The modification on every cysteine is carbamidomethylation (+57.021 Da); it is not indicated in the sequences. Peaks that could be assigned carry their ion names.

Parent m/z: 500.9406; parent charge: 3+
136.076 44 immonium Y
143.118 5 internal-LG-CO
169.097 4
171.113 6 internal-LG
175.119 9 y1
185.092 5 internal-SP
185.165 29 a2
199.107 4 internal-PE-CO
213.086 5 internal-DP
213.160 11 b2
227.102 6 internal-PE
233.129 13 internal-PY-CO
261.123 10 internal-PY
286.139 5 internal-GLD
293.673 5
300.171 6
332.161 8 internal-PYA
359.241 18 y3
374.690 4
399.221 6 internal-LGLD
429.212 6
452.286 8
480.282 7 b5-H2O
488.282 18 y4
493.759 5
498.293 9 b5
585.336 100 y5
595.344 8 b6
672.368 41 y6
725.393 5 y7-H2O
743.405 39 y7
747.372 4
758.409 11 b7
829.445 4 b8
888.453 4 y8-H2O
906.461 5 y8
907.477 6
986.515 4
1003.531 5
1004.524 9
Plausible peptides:
* VLGLDPYASPEIAR (0.99)
Modifications: none
Backbone bonds with an ion: 9 of 13
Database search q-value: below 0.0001
Protein match: D-3-phosphoglycerate dehydrogenase (SMACR_03452, A0A8S8ZXM4)
Location: 216-229

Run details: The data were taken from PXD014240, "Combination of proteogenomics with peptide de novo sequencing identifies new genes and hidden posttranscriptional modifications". The analysed material came from Sordaria macrospora. The sample: strain: R19027 (wild type); genotype: wild type; genome: PRJNA391581; material: mycelium; time: 7 days; medium: BMM liquid medium; method: trypsin digestion, pH 8. The protease here was trypsin.